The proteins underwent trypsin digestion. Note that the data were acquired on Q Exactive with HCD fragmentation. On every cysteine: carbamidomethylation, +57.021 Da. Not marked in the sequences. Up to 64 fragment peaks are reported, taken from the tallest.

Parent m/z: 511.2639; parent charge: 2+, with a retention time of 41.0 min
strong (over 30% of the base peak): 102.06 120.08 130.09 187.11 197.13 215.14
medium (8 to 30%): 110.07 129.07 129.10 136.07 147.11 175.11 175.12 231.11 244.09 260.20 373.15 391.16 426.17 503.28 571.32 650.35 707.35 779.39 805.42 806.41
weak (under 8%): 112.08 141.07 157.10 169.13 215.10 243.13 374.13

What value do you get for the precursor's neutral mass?
It is 1020.513 Da, since (m/z − 1.00728) × 2 gives that value.

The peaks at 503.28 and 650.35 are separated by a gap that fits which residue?
The gap amounts to 147.07; the matching residue is phenylalanine (F) at residue mass 147.07.

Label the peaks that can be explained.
{"147.11": "y1", "260.20": "y2", "503.28": "y4", "650.35": "y5", "779.39": "y6", "243.13": "b2", "129.10": "y1-18", "130.09": "y1-17", "102.06": "a1", "215.14": "a2", "244.09": "NE internal", "373.15": "EFN-18 internal", "391.16": "EFN internal", "120.08": "immonium F"}

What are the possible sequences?
- ELEFNEIK, 98%

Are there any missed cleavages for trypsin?
It has none.

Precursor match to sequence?
Referenced to the computed m/z of 511.2637, the error is +0.5 ppm.

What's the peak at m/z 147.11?
m/z 147.11 corresponds to y1, i.e. the last residue (K), charge 1+.